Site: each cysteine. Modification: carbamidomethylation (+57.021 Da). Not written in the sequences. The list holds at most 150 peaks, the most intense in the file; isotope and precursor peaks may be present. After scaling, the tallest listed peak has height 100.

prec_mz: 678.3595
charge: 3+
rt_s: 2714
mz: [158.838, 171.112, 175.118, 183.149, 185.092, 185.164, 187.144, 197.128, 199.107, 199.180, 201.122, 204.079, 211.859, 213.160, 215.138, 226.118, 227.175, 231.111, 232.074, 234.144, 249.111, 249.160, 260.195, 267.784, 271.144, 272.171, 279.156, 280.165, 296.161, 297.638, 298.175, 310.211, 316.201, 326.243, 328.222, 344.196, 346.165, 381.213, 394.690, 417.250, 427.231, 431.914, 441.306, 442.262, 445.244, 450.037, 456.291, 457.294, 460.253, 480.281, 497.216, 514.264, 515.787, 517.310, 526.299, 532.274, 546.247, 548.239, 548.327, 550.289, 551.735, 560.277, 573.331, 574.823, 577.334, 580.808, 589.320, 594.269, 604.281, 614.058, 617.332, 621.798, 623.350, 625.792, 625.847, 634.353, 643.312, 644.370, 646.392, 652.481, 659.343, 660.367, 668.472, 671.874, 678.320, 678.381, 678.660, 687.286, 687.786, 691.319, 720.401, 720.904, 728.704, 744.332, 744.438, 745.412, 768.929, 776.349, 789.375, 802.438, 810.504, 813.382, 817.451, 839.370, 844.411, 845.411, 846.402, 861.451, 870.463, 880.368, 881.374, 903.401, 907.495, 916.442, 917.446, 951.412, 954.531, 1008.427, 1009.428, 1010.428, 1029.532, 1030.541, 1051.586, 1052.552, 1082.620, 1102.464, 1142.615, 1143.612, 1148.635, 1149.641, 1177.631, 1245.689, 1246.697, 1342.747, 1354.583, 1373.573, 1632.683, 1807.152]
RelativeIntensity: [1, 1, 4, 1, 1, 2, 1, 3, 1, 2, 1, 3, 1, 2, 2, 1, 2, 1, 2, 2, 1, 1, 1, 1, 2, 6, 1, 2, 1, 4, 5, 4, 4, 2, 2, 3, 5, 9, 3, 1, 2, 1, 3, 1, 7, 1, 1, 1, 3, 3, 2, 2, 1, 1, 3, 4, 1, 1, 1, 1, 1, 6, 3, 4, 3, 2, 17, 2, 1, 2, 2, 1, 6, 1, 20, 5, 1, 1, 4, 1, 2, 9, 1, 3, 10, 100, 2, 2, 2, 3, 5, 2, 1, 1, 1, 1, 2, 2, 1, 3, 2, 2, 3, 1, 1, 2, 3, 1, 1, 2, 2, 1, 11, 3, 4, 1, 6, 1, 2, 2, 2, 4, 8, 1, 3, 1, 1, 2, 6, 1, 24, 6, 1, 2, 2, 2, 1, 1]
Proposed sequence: CAPAPPPPPPPPTSGPIGGLR
Match probability: 0.99
Modifications: only the fixed ones | Elemental formula: C92H145N25O25S | Theoretical neutral mass: 2032.0564 Da | Backbone bonds with an ion: 10 of 20 | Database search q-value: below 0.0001 | Order not fixed by the main ion series: C1-A2, P3-A4, P12-L20
Assigned peaks:
* 175.118 = y1
* 954.531 = y10
* 1051.586 = y11
* 526.299 = y11 2+
* 1148.635 = y12
* 574.823 = y12 2+
* 1245.689 = y13
* 623.350 = y13 2+
* 1342.747 = y14
* 671.874 = y14 2+
* 720.401 = y15 2+
* 768.929 = y16 2+
* 817.451 = y17 2+
* 232.074 = b2
* 497.216 = b5
* 594.269 = b6
* 691.319 = b7
* 204.079 = a2
* 296.161 = internal-PPT
* 460.253 = internal-PAPPP
* 720.904 = y15 2+ isotope
* 1149.641 = y12 isotope
* 1246.697 = y13 isotope

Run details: Taxonomy: Homo sapiens. Experimental condition: strain: JVM2; material: nuclear protein extract; genotype: BioID2-SOX11 fusion; treatment: doxycycline 0.1 ug/mL and biotin 50 uM; time: 24 h; extract: streptavidin pull-down of biotinylated proteins. Digestion was done with trypsin. Spectra were acquired by HCD fragmentation; the instrument was Orbitrap Fusion Lumos.